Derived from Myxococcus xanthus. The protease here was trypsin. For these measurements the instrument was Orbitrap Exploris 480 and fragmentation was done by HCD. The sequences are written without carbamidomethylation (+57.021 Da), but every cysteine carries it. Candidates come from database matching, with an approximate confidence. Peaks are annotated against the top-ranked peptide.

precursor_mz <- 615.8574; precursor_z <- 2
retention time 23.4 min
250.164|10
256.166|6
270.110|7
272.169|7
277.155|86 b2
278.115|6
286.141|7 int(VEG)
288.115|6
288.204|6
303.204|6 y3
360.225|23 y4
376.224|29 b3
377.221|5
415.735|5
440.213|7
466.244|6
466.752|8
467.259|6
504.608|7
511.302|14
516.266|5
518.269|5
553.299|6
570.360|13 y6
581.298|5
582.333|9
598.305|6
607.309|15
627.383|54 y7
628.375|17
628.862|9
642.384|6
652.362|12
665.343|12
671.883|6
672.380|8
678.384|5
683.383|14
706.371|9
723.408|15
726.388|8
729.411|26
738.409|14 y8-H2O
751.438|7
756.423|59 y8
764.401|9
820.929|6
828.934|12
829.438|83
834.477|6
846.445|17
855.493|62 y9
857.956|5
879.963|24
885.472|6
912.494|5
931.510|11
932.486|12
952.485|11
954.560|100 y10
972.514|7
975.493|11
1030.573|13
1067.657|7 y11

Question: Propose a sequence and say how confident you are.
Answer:
1. YIVVEGPIGVGK [0.99]

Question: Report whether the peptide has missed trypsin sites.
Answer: No, none.

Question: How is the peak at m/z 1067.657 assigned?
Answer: The annotation at m/z 1067.657 is y11, which stands for the last 11 residues (IVVEGPIGVGK), charge 1+.